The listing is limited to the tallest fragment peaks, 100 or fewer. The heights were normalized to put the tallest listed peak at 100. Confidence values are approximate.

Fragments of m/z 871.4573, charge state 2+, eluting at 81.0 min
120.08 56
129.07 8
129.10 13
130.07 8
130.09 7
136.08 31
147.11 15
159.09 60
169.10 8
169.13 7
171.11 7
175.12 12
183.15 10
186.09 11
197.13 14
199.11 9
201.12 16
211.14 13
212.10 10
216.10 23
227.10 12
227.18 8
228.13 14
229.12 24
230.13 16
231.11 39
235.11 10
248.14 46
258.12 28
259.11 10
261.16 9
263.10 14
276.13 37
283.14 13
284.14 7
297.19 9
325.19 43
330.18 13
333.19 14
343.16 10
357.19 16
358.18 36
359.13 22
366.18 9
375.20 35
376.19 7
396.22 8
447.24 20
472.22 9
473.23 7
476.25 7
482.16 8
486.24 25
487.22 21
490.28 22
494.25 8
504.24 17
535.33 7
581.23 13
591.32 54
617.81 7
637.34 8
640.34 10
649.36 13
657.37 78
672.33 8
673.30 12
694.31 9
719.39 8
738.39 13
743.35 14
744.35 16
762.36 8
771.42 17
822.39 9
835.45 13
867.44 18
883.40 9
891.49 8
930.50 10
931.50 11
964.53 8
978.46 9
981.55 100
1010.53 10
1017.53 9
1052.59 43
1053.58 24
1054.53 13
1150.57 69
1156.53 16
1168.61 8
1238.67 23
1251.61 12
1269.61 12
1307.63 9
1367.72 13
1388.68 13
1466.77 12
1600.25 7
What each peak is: 120.08 -> immonium F, 129.10 -> y1-18, 130.09 -> y1-17, 147.11 -> y1, 159.09 -> immonium W, 169.10 -> int AP, 183.15 -> int PL-28, 201.12 -> int VE-28, 211.14 -> int PL, 212.10 -> int NP, 228.13 -> int LN, 229.12 -> int VE, 248.14 -> a2, 258.12 -> b2-18, 259.11 -> b2-17, 276.13 -> b2, 325.19 -> int PLN, 333.19 -> y2, 357.19 -> b3-18, 358.18 -> b3-17, 375.20 -> b3, 396.22 -> int APLN, 447.24 -> y3, 476.25 -> a4, 486.24 -> b4-18, 487.22 -> b4-17, 504.24 -> b4, 535.33 -> int PLNPL, 657.37 -> y5, 673.30 -> b5-17, 743.35 -> b6-18, 771.42 -> y6, 964.53 -> y8-17, 981.55 -> y8, 1052.59 -> y9, 1238.67 -> y10, 1367.72 -> y11, 1466.77 -> y12
Best match: QFVEWAPLNPLNWK
Certainty: high, 99%
Chemical formula: C85H120N20O20
Share of listed intensity explained: 53%
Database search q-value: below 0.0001

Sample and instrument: The proteins were cleaved with trypsin. Fragmentation type: HCD.